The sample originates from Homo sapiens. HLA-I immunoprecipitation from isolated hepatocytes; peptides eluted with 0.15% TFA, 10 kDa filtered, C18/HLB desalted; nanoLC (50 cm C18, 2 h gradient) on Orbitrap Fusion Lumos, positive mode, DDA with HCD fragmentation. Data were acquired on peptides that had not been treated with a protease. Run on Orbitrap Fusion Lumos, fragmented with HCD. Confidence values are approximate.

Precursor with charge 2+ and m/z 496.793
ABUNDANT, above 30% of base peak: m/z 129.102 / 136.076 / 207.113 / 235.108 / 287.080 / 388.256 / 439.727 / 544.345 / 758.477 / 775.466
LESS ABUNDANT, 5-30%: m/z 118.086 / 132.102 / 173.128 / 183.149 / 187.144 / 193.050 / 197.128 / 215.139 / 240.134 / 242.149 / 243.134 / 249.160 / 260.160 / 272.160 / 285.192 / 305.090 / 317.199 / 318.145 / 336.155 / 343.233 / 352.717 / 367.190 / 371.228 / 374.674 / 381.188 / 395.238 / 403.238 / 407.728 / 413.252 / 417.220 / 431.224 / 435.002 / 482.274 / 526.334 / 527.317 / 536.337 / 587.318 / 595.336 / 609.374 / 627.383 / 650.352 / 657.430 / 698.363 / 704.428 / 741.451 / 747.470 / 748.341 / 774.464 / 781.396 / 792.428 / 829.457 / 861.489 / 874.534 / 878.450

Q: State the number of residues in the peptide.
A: 9 residues.

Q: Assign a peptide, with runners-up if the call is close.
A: AYTLGVKQL - 99%

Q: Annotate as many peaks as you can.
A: 132.102 (y1+), 260.160 (y2+), 388.256 (y3+), 544.345 (y5+), 657.430 (y6+), 758.477 (y7+), 235.108 (b2+), 336.155 (b3+), 861.489 (b8+), 242.149 (y2-H2O+), 243.134 (y2-NH3+), 371.228 (y3-NH3+), 527.317 (y5-NH3+), 741.451 (y7-NH3+), 318.145 (b3-H2O+), 431.224 (b4-H2O+), 587.318 (b6-H2O+), 207.113 (a2+), 187.144 (int. TL-CO), 197.128 (int. TL-H2O), 215.139 (int. TL), 272.160 (int. TLG), 285.192 (int. GVK), 413.252 (int. GVKQ), 136.076 (immonium Y)

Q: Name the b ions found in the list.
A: b2, b3 and b8.

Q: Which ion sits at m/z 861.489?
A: What appears at m/z 861.489 is b8+, namely the first 8 residues (AYTLGVKQ), charge 1+.

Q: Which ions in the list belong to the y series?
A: y1, y2, y3, y5, y6 and y7.

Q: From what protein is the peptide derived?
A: Elongation factor 1-alpha 1 (EEF1A1, P68104), residues 140 to 148; number of other genes with the same peptide: 2.